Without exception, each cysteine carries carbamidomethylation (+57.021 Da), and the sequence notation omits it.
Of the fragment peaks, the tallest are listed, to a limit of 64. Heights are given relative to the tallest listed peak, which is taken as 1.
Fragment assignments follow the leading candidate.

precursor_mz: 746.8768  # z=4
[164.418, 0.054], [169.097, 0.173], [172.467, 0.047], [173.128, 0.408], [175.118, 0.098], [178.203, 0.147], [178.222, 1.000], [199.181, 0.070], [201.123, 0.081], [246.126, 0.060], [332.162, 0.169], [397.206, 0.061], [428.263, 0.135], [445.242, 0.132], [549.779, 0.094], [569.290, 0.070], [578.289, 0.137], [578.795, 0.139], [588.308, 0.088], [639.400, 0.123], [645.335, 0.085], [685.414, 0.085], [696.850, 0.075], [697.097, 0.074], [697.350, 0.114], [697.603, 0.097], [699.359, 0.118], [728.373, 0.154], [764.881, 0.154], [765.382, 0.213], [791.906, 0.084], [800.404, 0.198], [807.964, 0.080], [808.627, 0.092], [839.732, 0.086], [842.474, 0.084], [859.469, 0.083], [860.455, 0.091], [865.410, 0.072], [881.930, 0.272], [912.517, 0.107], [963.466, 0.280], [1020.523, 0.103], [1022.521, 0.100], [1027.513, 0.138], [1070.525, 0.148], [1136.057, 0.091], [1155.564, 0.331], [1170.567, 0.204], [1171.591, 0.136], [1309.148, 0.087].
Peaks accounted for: y1 +R = 175.118; y5 = 639.400; y9 = 1027.513; y10++ +A = 549.779; y11 +G = 1155.564; y11++ = 578.289; y12++ +K[GG] = 699.359; y13++ +M = 764.881; y14++ +A = 800.404; y15++ +Y = 881.930; y16++ +Y = 963.466; y18++ +TL = 1070.525; y20++ +AE = 1170.567; y24++++ = 696.850; b2 +SI = 201.123; y11-H2O++ = 569.290; a2 = 173.128; int(PAY) = 332.162; int(IPAY) = 445.242; y11++ iso1 = 578.795; y24++++ iso1 = 697.097; y24++++ iso2 = 697.350; y24++++ iso3 = 697.603; y13++ iso1 = 765.382
Leading candidate: SIPAYLAETLYYAMK[GG]GAGTDDHTLIR
Estimated confidence: very high, 99%
Mods: a diglycine remnant of ubiquitin on K15
Formula: C133H206N34O42S
Precursor mass error: +1.0 ppm
Intensity explained: 53%
Bond coverage: 13 of 25
From protein: Annexin A5 (ANXA5, P08758)
Organism: Homo sapiens
Neutral mass: 2983.478 Da
Order not fixed by the main ion series: S1-I2, P3-L6, A7-E8, T9-L10, G18-D21, H22-I25

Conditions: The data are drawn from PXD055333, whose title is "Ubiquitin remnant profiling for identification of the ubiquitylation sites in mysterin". Organism(s): Homo sapiens. Sample conditions: strain: HEK293T; material: cells; genotype: mysterin wild type overexpression; extract: K-ε-GG ubiquitin remnant peptide enrichment. Enzyme: trypsin. The instrument in this experiment was Orbitrap Fusion Lumos; ions were fragmented by HCD.